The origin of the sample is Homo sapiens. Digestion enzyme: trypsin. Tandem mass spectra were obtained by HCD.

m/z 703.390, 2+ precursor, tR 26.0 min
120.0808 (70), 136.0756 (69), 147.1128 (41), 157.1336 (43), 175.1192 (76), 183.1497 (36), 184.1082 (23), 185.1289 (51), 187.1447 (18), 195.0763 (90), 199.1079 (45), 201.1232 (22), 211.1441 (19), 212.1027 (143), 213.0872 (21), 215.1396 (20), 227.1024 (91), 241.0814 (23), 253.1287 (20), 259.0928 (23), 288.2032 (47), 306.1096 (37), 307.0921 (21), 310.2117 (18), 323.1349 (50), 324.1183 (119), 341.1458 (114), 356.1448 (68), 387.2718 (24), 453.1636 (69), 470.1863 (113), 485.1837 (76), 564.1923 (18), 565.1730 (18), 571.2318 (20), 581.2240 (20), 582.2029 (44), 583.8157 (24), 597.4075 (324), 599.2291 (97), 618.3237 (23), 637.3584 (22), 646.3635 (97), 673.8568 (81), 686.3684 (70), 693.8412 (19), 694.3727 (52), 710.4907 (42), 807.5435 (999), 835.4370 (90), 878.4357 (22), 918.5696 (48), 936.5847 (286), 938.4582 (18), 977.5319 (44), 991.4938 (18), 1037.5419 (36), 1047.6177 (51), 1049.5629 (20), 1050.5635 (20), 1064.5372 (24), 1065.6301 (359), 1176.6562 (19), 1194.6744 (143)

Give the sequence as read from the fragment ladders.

The 2+ precursor ion, m/z 703.390, has neutral mass 1404.765 Da.

The y series is read from the C-terminus and starts from water plus a proton (19.018):
y1 175.1192: +156.1014 = R
y2 288.2032: +113.0840 = L/I
y3 387.2718: +99.0686 = V
y5 597.4075: +210.1357 = a gap consistent with L/I + P
y6 710.4907: +113.0832 = L/I
y7 807.5435: +97.0528 = P
y8 936.5847: +129.0412 = E
y9 1065.6301: +129.0454 = tentatively E
y10 1194.6744: +129.0443 = E
Delta (MH+ - last y): 211.10 = a gap consistent with N + P

b ladder as read from the N-terminus, with a proton (1.007) as the base:
b2 212.1027: +211.0954 = a gap consistent with N + P
b3 341.1458: +129.0431 = E
b4 470.1863: +129.0405 = tentatively E
b5 599.2291: +129.0428 = E

These singly charged ions give only part of the sequence: <gap 211.0954>E<gap 129.0405>EPL<gap 210.1357>VLR. I and L are not distinguished.

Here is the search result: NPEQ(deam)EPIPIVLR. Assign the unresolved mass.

NP weighs 211.096, for the gap of 211.0954.
Q(deam) weighs 129.043, for the gap of 129.0405.
PI weighs 210.137, for the gap of 210.1357.
The whole peptide comes to 1404.761 Da, against 1404.765 measured.

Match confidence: very strong
Assignments: 175.1192 y1; 288.2032 y2; 387.2718 y3; 597.4075 y5; 710.4907 y6; 807.5435 y7; 936.5847 y8; 1065.6301 y9; 1194.6744 y10; 646.3635 y11^2; 212.1027 b2; 341.1458 b3; 470.1863 b4; 599.2291 b5; 918.5696 y8-18; 1047.6177 y9-18; 1176.6562 y10-18; 637.3584 y11-18^2; 195.0763 b2-17; 323.1349 b3-18; 324.1183 b3-17; 453.1636 b4-17; 581.2240 b5-18; 582.2029 b5-17; 184.1082 a2; 571.2318 a5; 694.3727 prec-18^2; 183.1497 int. PI-28; 199.1079 int. PE-28; 211.1441 int. PI; 227.1024 int. PE; 241.0814 int. EQ(deam)-18; 259.0928 int. EQ(deam); 310.2117 int. PIV; 356.1448 int. PEQ(deam); 485.1837 int. PEQ(deam)E